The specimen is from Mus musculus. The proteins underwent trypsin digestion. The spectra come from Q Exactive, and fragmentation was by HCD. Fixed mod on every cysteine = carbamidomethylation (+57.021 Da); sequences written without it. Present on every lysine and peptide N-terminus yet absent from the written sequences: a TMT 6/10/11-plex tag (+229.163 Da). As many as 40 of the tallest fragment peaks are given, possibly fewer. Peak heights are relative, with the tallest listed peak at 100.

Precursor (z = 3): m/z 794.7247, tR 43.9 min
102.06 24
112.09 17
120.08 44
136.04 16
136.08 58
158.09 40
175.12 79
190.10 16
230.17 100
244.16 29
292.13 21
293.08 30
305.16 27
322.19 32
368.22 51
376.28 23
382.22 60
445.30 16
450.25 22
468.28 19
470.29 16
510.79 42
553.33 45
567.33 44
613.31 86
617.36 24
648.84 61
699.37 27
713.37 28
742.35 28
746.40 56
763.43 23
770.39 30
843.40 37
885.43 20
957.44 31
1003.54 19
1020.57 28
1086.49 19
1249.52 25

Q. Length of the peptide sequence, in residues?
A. Residue count: 17.

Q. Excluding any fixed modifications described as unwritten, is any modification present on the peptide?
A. Yes; dioxidation on M9.

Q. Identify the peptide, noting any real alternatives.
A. TRFEVTGLM(diox)ENTEYQFR, 90%

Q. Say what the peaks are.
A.
102.06 immonium E
112.09 immonium R-17
120.08 immonium F
136.08 immonium Y
158.09 y1-17
175.12 y1
230.17 tag ion
244.16 b2^2
292.13 YQ internal
293.08 M(diox)E internal
305.16 y2-17
322.19 y2
382.22 b4^2
450.25 y3
470.29 b2-17
510.79 b7^2
567.33 b8^2
613.31 y4
617.36 b3-17
648.84 b9^2
713.37 b10^2
742.35 y5
746.40 b4-17
763.43 b4
770.39 b11^2
843.40 y6
885.43 b13^2
957.44 y7
1003.54 b7-17
1020.57 b7
1086.49 y8
1249.52 y9